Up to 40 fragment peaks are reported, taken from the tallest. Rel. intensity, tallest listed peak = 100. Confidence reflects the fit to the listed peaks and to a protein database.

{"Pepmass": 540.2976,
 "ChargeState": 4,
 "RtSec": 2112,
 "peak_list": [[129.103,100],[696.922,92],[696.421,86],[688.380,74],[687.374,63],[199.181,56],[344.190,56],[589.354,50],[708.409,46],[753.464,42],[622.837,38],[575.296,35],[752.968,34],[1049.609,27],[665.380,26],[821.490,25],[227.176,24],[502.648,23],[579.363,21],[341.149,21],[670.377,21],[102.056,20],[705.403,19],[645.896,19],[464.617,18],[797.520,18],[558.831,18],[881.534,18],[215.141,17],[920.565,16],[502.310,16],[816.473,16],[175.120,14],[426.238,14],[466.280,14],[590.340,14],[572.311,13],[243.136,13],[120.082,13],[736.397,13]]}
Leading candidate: DGRFVLKELEGLNPENLKS
Probability: 90%
Modifications: none | Chemical formula: C95H156N26O31 | Theoretical neutral mass: 2157.1430 Da | Error: +8.5 ppm | Bonds covered: 5 of 18 | Protein: Peptidase M29 aminopeptidase II (DEACI_1959, A0A8S0W925) | Protein positions: 354-372 | Residues the ladder does not order: D1-V5, E8-G11, L12-N13, P14-S19
Peak labels:
| m/z | ion |
|---|---|
| 102.06 | immonium E |
| 120.08 | immonium F |
| 341.15 | internal NPE |
| 344.19 | y6++ |
| 572.31 | y5-H2O |
| 575.30 | b5 |
| 622.84 | b11++ |
| 670.38 | b6-H2O |
| 687.37 | y6 |
| 688.38 | b6 |
| 736.40 | b13++ |
| 816.47 | b7 |
Probable second peptide in the scan: ILTLKEVIELYKR, charge 3, m/z 540.01; its peaks: y1 175.12, b2 227.18, y3 466.28, y4 579.36, y5 708.41, b7 797.52, y6 821.49, y7 920.57, y8 1049.61

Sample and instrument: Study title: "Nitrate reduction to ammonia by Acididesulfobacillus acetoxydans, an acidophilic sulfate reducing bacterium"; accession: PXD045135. The specimen is from Acididesulfobacillus acetoxydans. Sample conditions: strain: DSM 29876; material: cells; medium: anoxic basal medium with glycerol and yeast extract; time: mid-exponential phase; treatment: sulfate as electron acceptor (20 mM sulfate). Proteins were cut into peptides with trypsin. Instrument used: Orbitrap Exploris 480. Fragmentation used: HCD.